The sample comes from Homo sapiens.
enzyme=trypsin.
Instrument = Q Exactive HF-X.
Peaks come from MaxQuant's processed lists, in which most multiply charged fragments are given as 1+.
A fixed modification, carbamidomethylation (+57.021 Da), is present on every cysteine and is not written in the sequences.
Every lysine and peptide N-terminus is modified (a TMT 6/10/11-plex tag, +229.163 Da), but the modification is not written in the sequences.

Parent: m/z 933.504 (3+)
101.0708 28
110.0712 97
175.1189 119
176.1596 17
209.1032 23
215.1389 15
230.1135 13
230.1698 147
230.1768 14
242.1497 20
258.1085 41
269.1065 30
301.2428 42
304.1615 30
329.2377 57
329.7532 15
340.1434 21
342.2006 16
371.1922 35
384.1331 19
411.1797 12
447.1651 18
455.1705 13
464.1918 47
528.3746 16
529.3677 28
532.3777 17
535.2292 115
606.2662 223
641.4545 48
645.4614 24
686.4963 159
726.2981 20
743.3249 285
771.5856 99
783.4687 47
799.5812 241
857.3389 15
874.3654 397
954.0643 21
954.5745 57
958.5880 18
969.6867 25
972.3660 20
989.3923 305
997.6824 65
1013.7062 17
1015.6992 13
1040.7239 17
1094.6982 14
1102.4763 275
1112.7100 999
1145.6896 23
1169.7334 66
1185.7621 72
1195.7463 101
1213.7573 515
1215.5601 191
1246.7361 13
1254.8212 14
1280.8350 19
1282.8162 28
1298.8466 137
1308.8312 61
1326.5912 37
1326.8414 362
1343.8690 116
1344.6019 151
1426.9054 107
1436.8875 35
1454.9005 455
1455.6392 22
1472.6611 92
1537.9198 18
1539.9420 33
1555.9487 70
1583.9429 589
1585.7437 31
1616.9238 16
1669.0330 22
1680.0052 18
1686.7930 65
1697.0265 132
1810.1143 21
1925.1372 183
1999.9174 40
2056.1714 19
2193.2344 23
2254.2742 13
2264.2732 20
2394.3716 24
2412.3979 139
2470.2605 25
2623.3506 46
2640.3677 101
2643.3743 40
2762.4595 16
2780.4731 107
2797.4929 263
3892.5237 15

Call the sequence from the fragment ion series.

The precursor sits at m/z 933.504 with charge 3+, so the neutral mass is 2797.490 Da.

y ladder, starting at 19.018 for water plus a proton, read from the C-terminus:
y1 175.1189: +156.1011 = R
y2 304.1615: +129.0426 = E
y3 464.1918: +160.0303 = C(+57.02)
y4 535.2292: +71.0374 = A
y5 606.2662: +71.0370 = A
y6 743.3249: +137.0587 = H
y7 874.3654: +131.0405 = M
y8 989.3923: +115.0269 = D
y9 1102.4763: +113.0840 = L/I
y10 1215.5601: +113.0838 = L/I
y11 1344.6019: +129.0418 = E
y12 1472.6611: +128.0592 = Q
y13 1585.7437: +113.0826 = L/I
y14 1686.7930: +101.0493 = T
y 1999.9174: +313.1244 = a gap (residues unknown)
y 2470.2605: +470.3431 = perhaps K(+229.16) + L/I (order unknown)
Last y -> MH+ (whole peptide): 328.24 = V with the terminal +229.16

From a start of one proton (1.007), the b ions read from the N-terminal end:
b1 329.2377: +328.2304 = V with the terminal +229.16
b2 686.4963: +357.2586 = K(+229.16)
b3 799.5812: +113.0849 = L/I
b5 997.6824: +198.1012 = perhaps P + T (order unknown)
b6 1112.7100: +115.0276 = D
b7 1213.7573: +101.0473 = T
b8 1326.8414: +113.0841 = L/I
b9 1454.9005: +128.0591 = Q
b10 1583.9429: +129.0424 = E
b11 1697.0265: +113.0836 = L/I
b12 1810.1143: +113.0878 = L/I
b13 1925.1372: +115.0229 = D
b14 2056.1714: +131.0342 = M
b15 2193.2344: +137.0630 = H
b16 2264.2732: +71.0388 = A

These steps get as far as VKL(198.1012 Da)DTLQELLDMHAACER, leaving the gaps open. Mass does not tell L from I, so L stands for either.

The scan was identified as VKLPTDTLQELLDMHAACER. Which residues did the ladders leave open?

The gap of 198.1012 is PT, calculated 198.100.
Its calculated mass is 2797.487 Da, and the precursor gives 2797.490.

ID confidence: firm
Peak identities: b6 = 1112.7100, b10 = 1583.9429, b7 = 1213.7573, b9 = 1454.9005, y7 = 874.3654, b8 = 1326.8414, y8 = 989.3923, y6 = 743.3249, y9 = 1102.4763, b3 = 799.5812, y5 = 606.2662, y10 = 1215.5601, b13 = 1925.1372, b2 = 686.4963, y11 = 1344.6019, tag ion = 230.1698, a8 = 1298.8466, b11 = 1697.0265, y1 = 175.1189, y4 = 535.2292, a9 = 1426.9054, b7-H2O = 1195.7463, a3 = 771.5856, immonium H = 110.0712, y12 = 1472.6611, a7 = 1185.7621, a10 = 1555.9487, b5 = 997.6824, y14 = 1686.7930, b8-H2O = 1308.8312, b1 = 329.2377, b10-H2O(2+) = 783.4687, y3 = 464.1918, a1 = 301.2428, int(QE) = 258.1085, y17 = 1999.9174, y11-H2O = 1326.5912, b9-H2O = 1436.8875, int(LQE) = 371.1922, y13 = 1585.7437, int(MH) = 269.1065, y2 = 304.1615, immonium Q = 101.0708, y19 = 2470.2605, a5 = 969.6867, b15 = 2193.2344, int(HA) = 209.1032, y12-NH3 = 1455.6392, a11 = 1669.0330, b13-H2O(2+) = 954.0643, b12 = 1810.1143, int(MHA) = 340.1434, y6-NH3 = 726.2981, int(LQ) = 242.1497, y8-NH3 = 972.3660, b16 = 2264.2732, int(DMH) = 384.1331, b14 = 2056.1714, y3-NH3 = 447.1651, b11-NH3 = 1680.0052, int(LLD) = 342.2006, y7-NH3 = 857.3389, int(TL) = 215.1389, b6-H2O = 1094.6982, int(QE-CO) = 230.1135, int(DMHA) = 455.1705, int(MHAA) = 411.1797